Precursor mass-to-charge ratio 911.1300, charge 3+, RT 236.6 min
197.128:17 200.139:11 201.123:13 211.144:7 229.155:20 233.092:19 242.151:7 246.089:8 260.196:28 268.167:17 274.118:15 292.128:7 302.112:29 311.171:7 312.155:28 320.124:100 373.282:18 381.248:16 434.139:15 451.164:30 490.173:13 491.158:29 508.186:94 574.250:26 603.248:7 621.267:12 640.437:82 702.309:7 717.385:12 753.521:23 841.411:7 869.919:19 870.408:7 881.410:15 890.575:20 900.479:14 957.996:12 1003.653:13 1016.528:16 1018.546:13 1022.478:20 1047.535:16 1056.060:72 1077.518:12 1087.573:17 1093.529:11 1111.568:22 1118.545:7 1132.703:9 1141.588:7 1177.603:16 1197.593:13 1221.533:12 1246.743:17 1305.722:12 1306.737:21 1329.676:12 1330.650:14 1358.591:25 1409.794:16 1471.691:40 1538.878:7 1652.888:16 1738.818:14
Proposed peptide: (+42.01)-YNMGLPVDFDQYNELHLPAVILK
Conf.: 99%
Formula: C127H191N29O36S; Calculated mass: 2730.3727 Da; Cleavages seen: 16 of 22; Protein's organism: Homo sapiens; Residues the ladder does not order: Y1-N2, P6-V7, D10-Q11, P18-V20, L22-K23
Labelled peaks: {"y2": 260.196, "y3": 373.282, "y6": 640.437, "y7": 753.521, "y8": 890.575, "y9": 1003.653, "y10": 1132.703, "y11": 1246.743, "y12": 1409.794, "y14": 1652.888, "y15²⁺": 900.479, "y16²⁺": 957.996, "y18²⁺": 1056.060, "b2": 320.124, "b3": 451.164, "b4": 508.186, "b5": 621.267, "y18-NH3²⁺": 1047.535, "b2-H2O": 302.112, "b3-NH3": 434.139, "b4-H2O": 490.173, "b4-NH3": 491.158, "b5-H2O": 603.248, "a2": 292.128, "PV internal": 197.128, "LP internal": 211.144, "NM internal": 246.089, "GLP internal": 268.167, "PVD internal": 312.155, "LPAV internal": 381.248, "PVDFD internal": 574.250, "PVDFDQ internal": 702.309}

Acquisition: The sample derives from Homo sapiens. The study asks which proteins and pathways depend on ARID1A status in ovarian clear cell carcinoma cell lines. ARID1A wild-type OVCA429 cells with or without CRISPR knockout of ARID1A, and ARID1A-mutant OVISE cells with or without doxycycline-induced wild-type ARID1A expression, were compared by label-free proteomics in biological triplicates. Cells lysed in SDS buffer, briefly run on NuPAGE gel, in-gel trypsin digestion; nanoACQUITY UPLC BEH C18 245 min gradient, Q Exactive Plus or HF, top-20 DDA; MaxQuant LFQ. Sample details: strain: OVISE; material: cultured cells; genotype: ARID1A mutant with tet-inducible wild-type ARID1A; treatment: vehicle (DMSO); time: 96 h; medium: RPMI 1640 with 10% fetal calf serum. Protease for the digest: trypsin. MS2 fragmentation method: HCD.